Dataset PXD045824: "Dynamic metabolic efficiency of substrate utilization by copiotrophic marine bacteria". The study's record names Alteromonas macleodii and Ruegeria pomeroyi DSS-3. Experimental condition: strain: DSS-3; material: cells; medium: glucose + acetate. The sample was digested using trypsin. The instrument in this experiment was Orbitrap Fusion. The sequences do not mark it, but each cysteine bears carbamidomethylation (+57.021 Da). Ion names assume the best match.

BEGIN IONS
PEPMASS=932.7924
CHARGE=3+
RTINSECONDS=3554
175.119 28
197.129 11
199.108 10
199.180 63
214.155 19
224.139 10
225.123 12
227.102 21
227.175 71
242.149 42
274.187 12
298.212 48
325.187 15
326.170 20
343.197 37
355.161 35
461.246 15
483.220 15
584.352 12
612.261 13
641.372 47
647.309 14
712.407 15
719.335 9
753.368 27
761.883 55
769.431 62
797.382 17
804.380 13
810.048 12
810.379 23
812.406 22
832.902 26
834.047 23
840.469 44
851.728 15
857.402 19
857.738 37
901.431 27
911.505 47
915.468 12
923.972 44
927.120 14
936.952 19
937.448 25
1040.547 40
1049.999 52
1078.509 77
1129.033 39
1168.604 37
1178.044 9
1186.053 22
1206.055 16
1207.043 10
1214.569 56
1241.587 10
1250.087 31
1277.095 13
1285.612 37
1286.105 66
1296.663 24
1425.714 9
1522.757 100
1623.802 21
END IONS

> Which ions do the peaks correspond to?
- y1 +R, 175.119
- y4 +ATN, 461.246
- y6 +GE, 647.309
- y14^2+, 797.382
- y15^2+ +A, 832.902
- y16^2+ +H, 901.431
- y17^2+ +A, 936.952
- y19^2+ +PE, 1049.999
- y20^2+ +G, 1078.509
- y21^2+ +T, 1129.033
- y22^2+ +N, 1186.053
- y23^2+ +G, 1214.569
- y24^2+ +A, 1250.087
- y25^2+ +A, 1285.612
- b2 +LL, 227.175
- b3 +A, 298.212
- y8-H2O, 857.402
- y23-NH3^2+, 1206.055
- y25-NH3^2+, 1277.095
- a2, 199.180
- prec-NH3^3+, 927.120
- PE-CO internal, 199.108
- PE internal, 227.102
- GPEA internal, 355.161
- y17^2+ isotope, 937.448
- y25^2+ isotope, 1286.105

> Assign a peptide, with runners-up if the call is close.
LLAAGNTGPEAHAYSRPSQVEGEATNR, probability 99%
Another precursor seems to contribute: QLTPEQQEAAGAGPNVVR [z=2] - b2 242.149, y2 274.187, b3 343.197, y5 584.352, y6 641.372, y7 712.407, y8 769.431, y9 840.469, y10 911.505, y11 1040.547, y12 1168.604, y13 1296.663, y14 1425.714, y15 1522.757, y16 1623.802